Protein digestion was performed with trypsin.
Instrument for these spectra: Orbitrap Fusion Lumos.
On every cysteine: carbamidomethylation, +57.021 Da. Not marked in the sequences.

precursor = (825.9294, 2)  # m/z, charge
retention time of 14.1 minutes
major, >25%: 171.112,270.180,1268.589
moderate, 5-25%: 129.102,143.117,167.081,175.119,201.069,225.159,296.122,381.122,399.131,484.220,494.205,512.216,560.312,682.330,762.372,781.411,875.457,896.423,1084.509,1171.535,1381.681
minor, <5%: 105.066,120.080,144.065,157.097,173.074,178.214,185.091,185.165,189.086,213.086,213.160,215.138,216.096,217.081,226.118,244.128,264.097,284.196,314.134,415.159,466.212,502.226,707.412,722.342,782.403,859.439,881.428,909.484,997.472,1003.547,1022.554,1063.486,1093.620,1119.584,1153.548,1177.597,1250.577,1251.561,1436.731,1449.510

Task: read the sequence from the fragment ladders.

The precursor ion (m/z 825.9294, charge 2+) has a neutral mass of 1649.844 Da.

y ladder as read from the C-terminus, with water plus a proton (19.018) as the base:
y1 175.119: +156.101 = R
y(n) 682.330: +507.211 = unidentified residues
y(n) 781.411: +99.081 = V
y(n) 896.423: +115.012 = D
y(n) 997.472: +101.049 = T
y(n) 1084.509: +87.037 = S
y(n) 1171.535: +87.026 = S
y(n) 1268.589: +97.054 = P
y(n) 1381.681: +113.092 = L/I
The gap from the last y ion to the whole peptide (MH+) is 269.17, which corresponds to perhaps L/I + R (order unknown)

The b-ion series, read from the N-terminus, with a start of 1.007 (one proton):
b2 171.112: +170.105 = perhaps A + V, or G + L/I (order unknown)
b3 270.180: +99.068 = V

What the steps support is <170.105>VLPSSTDV<507.211>R; they leave the rest open. Leu and Ile weigh the same, so both are written L.

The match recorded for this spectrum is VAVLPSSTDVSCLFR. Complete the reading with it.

VA accounts for the 170.105 gap (calc. 170.106).
SC(cam)LF accounts for the 507.211 gap (calc. 507.215).
The whole peptide comes to 1649.845 Da, against 1649.844 measured.

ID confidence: 99%
Labelled peaks: Imm-F (120.080); a2 (143.117); internal PS-CO (157.097); internal PS-H2O (167.081); b2 (171.112); y1 (175.119); internal PS (185.091); internal VL-CO (185.165); internal ST (189.086); internal VL (213.160); internal TD (217.081); b3 (270.180); internal AVL (284.196); y5 (682.330); y6 (781.411); y7 (896.423); y8 (997.472); y9 (1084.509); y10-H2O (1153.548); y10 (1171.535); y11-H2O (1250.577); y11-NH3 (1251.561); y11 (1268.589); y12 (1381.681)